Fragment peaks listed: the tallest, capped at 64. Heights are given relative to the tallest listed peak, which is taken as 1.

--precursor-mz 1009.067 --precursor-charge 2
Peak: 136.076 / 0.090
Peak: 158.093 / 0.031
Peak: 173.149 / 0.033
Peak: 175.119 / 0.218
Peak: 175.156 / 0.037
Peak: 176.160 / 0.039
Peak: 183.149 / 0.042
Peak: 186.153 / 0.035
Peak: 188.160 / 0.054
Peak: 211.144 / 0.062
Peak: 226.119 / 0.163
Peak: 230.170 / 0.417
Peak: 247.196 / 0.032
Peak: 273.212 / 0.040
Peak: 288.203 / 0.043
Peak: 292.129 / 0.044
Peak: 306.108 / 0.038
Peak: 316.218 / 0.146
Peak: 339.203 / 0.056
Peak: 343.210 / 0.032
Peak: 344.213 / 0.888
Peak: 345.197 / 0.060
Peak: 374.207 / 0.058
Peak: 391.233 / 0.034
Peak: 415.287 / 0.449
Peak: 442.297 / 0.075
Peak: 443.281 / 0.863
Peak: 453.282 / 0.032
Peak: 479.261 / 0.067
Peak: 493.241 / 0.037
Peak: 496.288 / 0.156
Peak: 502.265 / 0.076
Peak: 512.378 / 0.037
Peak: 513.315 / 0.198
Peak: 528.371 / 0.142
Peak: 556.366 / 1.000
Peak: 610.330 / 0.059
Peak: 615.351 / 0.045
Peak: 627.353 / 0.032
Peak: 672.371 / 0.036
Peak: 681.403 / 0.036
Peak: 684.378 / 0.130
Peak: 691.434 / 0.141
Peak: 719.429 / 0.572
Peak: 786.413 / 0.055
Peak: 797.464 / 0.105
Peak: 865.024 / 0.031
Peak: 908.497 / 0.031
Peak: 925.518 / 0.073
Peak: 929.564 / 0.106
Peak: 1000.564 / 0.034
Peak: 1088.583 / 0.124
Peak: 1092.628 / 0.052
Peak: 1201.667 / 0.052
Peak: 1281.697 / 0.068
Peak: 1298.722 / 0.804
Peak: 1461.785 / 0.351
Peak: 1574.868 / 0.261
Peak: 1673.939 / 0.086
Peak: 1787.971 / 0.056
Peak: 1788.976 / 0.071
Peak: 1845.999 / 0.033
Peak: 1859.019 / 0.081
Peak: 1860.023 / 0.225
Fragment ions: {"y(1)": 175.12, "y(2)": 288.20, "y(4)": 513.32, "y(5)": 627.35, "y(6)": 684.38, "y(7)": 797.46, "y(8)": 925.52, "y(9)": 1088.58, "y(10)": 1201.67, "y(11)": 1298.72, "y(12)": 1461.79, "y(13)": 1574.87, "y(14)": 1673.94, "b(1)": 344.21, "b(2)": 443.28, "b(3)": 556.37, "b(4)": 719.43, "b(6)": 929.56, "b(7)": 1092.63, "y(1)-NH3": 158.09, "y(4)-NH3": 496.29, "y(5)-NH3": 610.33, "y(8)-NH3": 908.50, "y(11)-NH3": 1281.70, "a(1)": 316.22, "a(2)": 415.29, "a(3)": 528.37, "a(4)": 691.43, "parent-NH3++": 1000.56, "int. PL-CO": 183.15, "int. PL": 211.14, "int. PQ": 226.12, "int. YQ": 292.13, "int. PQL": 339.20, "int. LYP": 374.21, "int. PLYQ": 502.27, "int. PLYQL": 615.35, "int. PLYQLG": 672.37, "Imm-Y": 136.08, "whole tag": 230.17}
Best candidate: (+229.16)-NVLYPLYQLGNPQLR, almost certain, 99%
Modifications: a TMT 6/10/11-plex tag on the N-terminus
Calculated mass: 2016.1359 Da
Intensity explained: 87%
Order not fixed by the main ion series: P12-Q13

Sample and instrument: The sample is from Equus caballus. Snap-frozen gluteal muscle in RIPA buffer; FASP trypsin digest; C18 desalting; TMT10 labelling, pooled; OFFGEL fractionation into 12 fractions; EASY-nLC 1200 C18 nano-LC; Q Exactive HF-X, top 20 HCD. The sample: strain: Warmblood; material: gluteus medius muscle; mixed groups: myofibrillar myopathy and control horses in one TMT10 set; extract: RIPA buffer protein extract, tryptic peptides. Digestion: trypsin.